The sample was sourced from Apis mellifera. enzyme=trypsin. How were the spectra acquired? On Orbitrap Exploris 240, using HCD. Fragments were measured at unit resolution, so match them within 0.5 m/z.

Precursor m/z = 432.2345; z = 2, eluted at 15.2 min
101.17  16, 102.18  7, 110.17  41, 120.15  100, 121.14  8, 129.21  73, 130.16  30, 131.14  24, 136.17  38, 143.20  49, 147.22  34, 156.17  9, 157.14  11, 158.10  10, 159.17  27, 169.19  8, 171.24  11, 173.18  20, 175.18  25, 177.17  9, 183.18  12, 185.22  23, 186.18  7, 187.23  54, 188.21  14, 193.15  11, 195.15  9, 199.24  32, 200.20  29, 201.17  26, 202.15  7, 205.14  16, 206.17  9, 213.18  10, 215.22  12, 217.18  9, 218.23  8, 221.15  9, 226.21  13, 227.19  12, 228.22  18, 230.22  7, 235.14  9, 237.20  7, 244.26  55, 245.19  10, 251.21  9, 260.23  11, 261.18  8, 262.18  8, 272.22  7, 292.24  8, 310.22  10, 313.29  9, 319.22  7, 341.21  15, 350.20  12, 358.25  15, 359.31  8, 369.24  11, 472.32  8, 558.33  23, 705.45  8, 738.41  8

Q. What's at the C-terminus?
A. It is lysine (K).

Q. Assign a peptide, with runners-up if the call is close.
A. TGFSINPK
Confidence in the match: 99%
Alternatives: none close

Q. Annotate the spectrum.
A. 120.15 -> Imm-F; 129.21 -> y1-H2O+; 147.22 -> y1+; 159.17 -> b2+; 226.21 -> y2-H2O+; 244.26 -> y2+; 341.21 -> y3-NH3+; 358.25 -> y3+; 558.33 -> y5+; 705.45 -> y6+

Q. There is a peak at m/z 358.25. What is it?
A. The ion observed at m/z 358.25 is y3+. It represents the last 3 residues (NPK), charge 1+.

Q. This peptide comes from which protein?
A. Uncharacterized protein LOC411253 isoform X1 (LOC411253, A0A7M7M4P5), residues 423 to 430.

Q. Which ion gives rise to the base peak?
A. The ion observed at m/z 120.15 is Imm-F. It represents the immonium ion of phenylalanine.

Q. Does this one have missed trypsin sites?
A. No.